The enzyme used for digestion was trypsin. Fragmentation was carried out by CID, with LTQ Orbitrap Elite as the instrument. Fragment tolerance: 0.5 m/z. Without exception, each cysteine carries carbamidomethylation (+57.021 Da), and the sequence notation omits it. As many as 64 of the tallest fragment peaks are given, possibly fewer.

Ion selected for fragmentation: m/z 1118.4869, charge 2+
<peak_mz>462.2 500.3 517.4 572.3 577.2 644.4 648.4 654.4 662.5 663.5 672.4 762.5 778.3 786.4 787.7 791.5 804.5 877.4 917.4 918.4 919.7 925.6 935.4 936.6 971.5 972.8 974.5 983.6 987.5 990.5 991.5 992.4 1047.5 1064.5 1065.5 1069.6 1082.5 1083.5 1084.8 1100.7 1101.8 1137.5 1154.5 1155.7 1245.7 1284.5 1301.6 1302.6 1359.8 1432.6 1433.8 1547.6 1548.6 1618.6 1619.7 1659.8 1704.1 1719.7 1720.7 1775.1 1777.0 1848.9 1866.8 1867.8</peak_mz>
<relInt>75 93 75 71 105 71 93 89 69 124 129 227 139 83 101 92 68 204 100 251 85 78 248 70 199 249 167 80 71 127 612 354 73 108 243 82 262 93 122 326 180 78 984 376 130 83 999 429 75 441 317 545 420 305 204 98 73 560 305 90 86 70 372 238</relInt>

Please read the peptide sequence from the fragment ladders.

Converting the precursor at m/z 1118.4869 (2+) to neutral mass gives 2234.959 Da.

y series read C-terminus first; origin at water plus a proton (19.018):
y? 462.2: +443.2 = a gap that this step does not resolve
y? 577.2: +115.0 = D
y? 648.4: +71.2 = A
y? 762.5: +114.1 = N
y? 877.4: +114.9 = D
y? 991.5: +114.1 = N
y? 1154.5: +163.0 = Y
y? 1301.6: +147.1 = F
y? 1432.6: +131.0 = M
y? 1547.6: +115.0 = D
y? 1618.6: +71.0 = A
y? 1719.7: +101.1 = T
y? 1866.8: +147.1 = F
Between the last y ion and the whole peptide (MH+): 369.2 = a gap that this step does not resolve

b ions read from the N-terminal end; the starting point is a proton (1.007):
b? 517.4: +516.4 = a gap that this step does not resolve
b? 804.5: +287.1 = a mass that would fit M + R, or T + W
b? 935.4: +130.9 = M
b? 1082.5: +147.1 = F
b? 1245.7: +163.2 = Y
b? 1359.8: +114.1 = N
b? 1659.8: +300.0 = a mass that would fit H + Y, or N + W

Sequence with mass gaps: (369.2 Da)FTADMFYNDNAD(443.2 Da).

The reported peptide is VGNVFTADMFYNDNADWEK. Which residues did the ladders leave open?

369.2 Da is VGNV, whose residues add up to 369.201.
443.2 Da is WEK, whose residues add up to 443.217.
Calculated mass 2234.958 Da; observed 2234.959 Da.

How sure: 99%
Explained peaks: 462.2 = y3, 500.3 = b5-NH3, 517.4 = b5, 577.2 = y4, 648.4 = y5, 672.4 = b7-NH3, 762.5 = y6, 786.4 = b8-H2O, 804.5 = b8, 877.4 = y7, 917.4 = b9-H2O, 918.4 = b9-NH3, 935.4 = b9, 974.5 = y8-NH3 or y16-H2O(2+), 983.6 = y16(2+), 991.5 = y8, 992.4 = y8 M+1, 1064.5 = b10-H2O, 1065.5 = b10-NH3, 1082.5 = b10, 1083.5 = b10 M+1, 1137.5 = y9-NH3, 1154.5 = y9, 1245.7 = b11, 1284.5 = y10-NH3, 1301.6 = y10, 1302.6 = y10 M+1, 1359.8 = b12, 1432.6 = y11, 1433.8 = y11 M+1, 1547.6 = y12, 1548.6 = y12 M+1, 1618.6 = y13, 1619.7 = y13 M+1, 1659.8 = b15, 1719.7 = y14, 1720.7 = y14 M+1, 1848.9 = y15-H2O, 1866.8 = y15, 1867.8 = y15 M+1